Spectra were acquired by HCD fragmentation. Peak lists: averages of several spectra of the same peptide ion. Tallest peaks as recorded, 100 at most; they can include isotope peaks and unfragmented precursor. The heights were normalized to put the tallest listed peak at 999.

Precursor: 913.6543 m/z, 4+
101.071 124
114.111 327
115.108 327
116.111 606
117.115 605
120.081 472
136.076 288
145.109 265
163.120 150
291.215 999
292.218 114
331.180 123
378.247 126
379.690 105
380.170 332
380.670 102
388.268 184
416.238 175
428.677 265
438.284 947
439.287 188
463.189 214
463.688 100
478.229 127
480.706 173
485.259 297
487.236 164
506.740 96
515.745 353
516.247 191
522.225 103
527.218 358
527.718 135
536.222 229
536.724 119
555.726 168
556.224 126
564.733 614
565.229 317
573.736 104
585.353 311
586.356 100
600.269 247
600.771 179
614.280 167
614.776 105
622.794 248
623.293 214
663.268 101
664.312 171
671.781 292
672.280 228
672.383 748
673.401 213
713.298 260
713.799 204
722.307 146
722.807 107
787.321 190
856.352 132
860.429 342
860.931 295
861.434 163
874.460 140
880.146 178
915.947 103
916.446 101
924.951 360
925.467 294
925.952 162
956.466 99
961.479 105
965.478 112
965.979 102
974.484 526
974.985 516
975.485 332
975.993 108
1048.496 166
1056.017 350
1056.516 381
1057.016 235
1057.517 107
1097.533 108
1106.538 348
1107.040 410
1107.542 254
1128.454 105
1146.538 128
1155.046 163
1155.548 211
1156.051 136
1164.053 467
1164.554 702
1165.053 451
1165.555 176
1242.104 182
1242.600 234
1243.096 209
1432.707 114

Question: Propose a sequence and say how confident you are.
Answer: {"[iTRAQ4plex]-RDS[Phospho]GFS[Phospho]SQGVDTYVEMRPVSTSSSDSFFK[iTRAQ4plex]": "good, 95%"}

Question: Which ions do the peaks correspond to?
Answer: 291.215 -> y1, 438.284 -> y2, 585.353 -> y3, 672.383 -> y4, 961.479 -> y7, 1048.496 -> y8, 1432.707 -> y12, 860.429 -> y14^2, 924.951 -> y15^2, 974.484 -> y16^2, 1056.017 -> y17^2, 1106.538 -> y18^2, 1164.053 -> y19^2, 1242.104 -> y21^2, 416.238 -> b2, 787.321 -> b5, 915.947 -> y15-H2O^2, 965.478 -> y16-H2O^2, 1097.533 -> y18-H2O^2, 1155.046 -> y19-H2O^2, 485.259 -> b3-H3PO4, 856.352 -> b6-H3PO4, 428.677 -> b6-H3PO4^2, 536.222 -> b8-H3PO4^2, 1128.454 -> b9-H3PO4, 564.733 -> b9-H3PO4^2, 671.781 -> b11-H3PO4^2, 722.307 -> b12-H3PO4^2, 101.071 -> Imm-Q, 120.081 -> Imm-F, 136.076 -> Imm-Y, 145.109 -> whole tag, 114.111 -> reporter ion, 115.108 -> reporter ion, 116.111 -> reporter ion, 117.115 -> reporter ion, 292.218 -> y1 isotope, 439.287 -> y2 isotope, 536.724 -> b8-H3PO4^2 isotope, 565.229 -> b9-H3PO4^2 isotope, 586.356 -> y3 isotope, 672.280 -> b11-H3PO4^2 isotope, 722.807 -> b12-H3PO4^2 isotope, 860.931 -> y14^2 isotope, 861.434 -> y14^2 2nd isotope, 916.446 -> y15-H2O^2 isotope, 925.467 -> y15^2 isotope, 965.979 -> y16-H2O^2 isotope, 974.985 -> y16^2 isotope, 975.485 -> y16^2 2nd isotope, 975.993 -> y16^2 3rd isotope, 1056.516 -> y17^2 isotope, 1057.016 -> y17^2 2nd isotope, 1057.517 -> y17^2 3rd isotope, 1107.040 -> y18^2 isotope, 1107.542 -> y18^2 2nd isotope, 1155.548 -> y19-H2O^2 isotope, 1156.051 -> y19-H2O^2 2nd isotope, 1164.554 -> y19^2 isotope, 1165.053 -> y19^2 2nd isotope, 1165.555 -> y19^2 3rd isotope, 1242.600 -> y21^2 isotope, 1243.096 -> y21^2 2nd isotope

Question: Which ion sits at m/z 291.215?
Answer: At m/z 291.215: y1, corresponding to the last residue (K), charge 1+.

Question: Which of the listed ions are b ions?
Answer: b2 and b5.

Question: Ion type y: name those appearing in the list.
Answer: y1, y2, y3, y4, y7, y8, y12, y14, y15, y16, y17, y18, y19 and y21.